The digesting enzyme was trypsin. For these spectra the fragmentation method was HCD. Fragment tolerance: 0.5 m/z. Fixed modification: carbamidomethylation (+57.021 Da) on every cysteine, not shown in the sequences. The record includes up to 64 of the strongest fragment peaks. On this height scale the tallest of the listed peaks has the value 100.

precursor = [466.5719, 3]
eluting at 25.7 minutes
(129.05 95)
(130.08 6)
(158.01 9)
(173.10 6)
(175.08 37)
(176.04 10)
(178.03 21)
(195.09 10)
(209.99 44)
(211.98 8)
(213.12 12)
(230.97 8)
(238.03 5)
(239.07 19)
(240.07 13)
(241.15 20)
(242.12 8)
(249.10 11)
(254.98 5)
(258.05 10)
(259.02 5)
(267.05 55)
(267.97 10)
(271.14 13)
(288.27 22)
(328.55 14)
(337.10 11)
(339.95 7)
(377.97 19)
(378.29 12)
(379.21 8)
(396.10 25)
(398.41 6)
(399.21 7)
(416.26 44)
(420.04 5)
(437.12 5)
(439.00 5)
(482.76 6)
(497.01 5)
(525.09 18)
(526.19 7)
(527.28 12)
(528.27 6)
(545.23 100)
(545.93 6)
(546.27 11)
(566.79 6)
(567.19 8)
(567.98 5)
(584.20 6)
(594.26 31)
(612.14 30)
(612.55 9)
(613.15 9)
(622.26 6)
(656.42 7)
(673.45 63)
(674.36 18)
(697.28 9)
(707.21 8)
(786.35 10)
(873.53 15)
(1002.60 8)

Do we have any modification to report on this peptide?
The answer is no.

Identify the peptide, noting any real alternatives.
HEEESLKEQLR
ID confidence: secure, 99%

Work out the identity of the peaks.
175.08 is y1 | 288.27 is y2 | 416.26 is y3 | 545.23 is y4 | 673.45 is y5 | 337.10 is y5²⁺ | 786.35 is y6 | 873.53 is y7 | 437.12 is y7²⁺ | 1002.60 is y8 | 566.79 is y9²⁺ | 267.05 is b2 | 396.10 is b3 | 525.09 is b4 | 612.14 is b5 | 612.55 is b10²⁺ | 158.01 is y1-NH3 | 271.14 is y2-NH3 | 399.21 is y3-NH3 | 527.28 is y4-H2O | 656.42 is y5-NH3 | 249.10 is b2-H2O | 482.76 is b8-H2O²⁺ | 239.07 is a2 | 377.97 is y9³⁺ or b3-H2O | 526.19 is b4 isotope | 674.36 is y5 isotope